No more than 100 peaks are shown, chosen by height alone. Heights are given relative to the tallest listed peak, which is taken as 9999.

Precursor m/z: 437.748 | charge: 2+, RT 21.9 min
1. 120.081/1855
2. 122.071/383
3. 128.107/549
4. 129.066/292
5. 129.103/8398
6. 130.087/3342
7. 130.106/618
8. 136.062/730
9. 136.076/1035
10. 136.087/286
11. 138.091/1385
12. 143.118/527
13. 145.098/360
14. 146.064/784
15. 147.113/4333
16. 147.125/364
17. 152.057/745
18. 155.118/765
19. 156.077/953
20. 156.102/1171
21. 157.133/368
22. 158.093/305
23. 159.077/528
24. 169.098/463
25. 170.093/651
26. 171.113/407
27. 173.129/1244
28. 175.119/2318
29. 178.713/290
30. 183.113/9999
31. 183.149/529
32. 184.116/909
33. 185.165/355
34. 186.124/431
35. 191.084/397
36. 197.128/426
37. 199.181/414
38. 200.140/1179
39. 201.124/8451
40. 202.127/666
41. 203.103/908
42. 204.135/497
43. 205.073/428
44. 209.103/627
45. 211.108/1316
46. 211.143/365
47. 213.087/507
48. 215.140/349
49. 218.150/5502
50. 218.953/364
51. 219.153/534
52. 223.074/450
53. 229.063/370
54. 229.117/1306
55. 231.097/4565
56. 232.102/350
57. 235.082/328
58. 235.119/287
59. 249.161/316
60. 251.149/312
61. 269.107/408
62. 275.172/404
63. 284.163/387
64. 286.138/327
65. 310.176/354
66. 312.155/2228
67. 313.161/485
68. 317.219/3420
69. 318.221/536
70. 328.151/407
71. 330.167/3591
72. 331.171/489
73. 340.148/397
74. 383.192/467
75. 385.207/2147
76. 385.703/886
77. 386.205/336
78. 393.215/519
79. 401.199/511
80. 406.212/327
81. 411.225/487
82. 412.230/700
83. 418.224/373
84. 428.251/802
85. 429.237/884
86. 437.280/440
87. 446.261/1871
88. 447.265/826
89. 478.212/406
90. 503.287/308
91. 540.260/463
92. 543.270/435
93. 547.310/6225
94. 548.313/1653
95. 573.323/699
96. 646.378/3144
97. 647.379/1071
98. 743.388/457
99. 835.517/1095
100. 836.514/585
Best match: EVVTEVAK (confidence 0.99)
PTMs: none
Chemical formula: C38H67N9O14
Calculated monoisotopic mass: 873.4807 Da
Share of listed intensity explained: 53%
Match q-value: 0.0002
Species: Proteus mirabilis
Precursor neutral mass: 873.481 Da
Order not shown by the fragments: E1-V2
Annotated peaks: 129.103 = y1-18, 130.087 = y1-17, 130.106 = y1-18 M+1, 147.113 = y1, 200.140 = y2-18, 201.124 = a2, 202.127 = a2 M+1, 211.108 = b2-18, 218.150 = y2, 219.153 = y2 M+1, 229.117 = b2, 310.176 = b3-18, 312.155 = int. VTE-18, 313.161 = int. VTE-18 M+1, 317.219 = y3, 318.221 = y3 M+1, 330.167 = int. VTE, 331.171 = int. VTE M+1, 411.225 = b4-18, 428.251 = y4-18, 429.237 = b4, 446.261 = y4, 447.265 = y4 M+1, 547.310 = y5, 548.313 = y5 M+1, 646.378 = y6, 647.379 = y6 M+1

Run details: Species in the dataset: Candida albicans and Proteus mirabilis HI4320. Proteins were subjected to digestion with trypsin. Mass spectrometer: Q Exactive HF.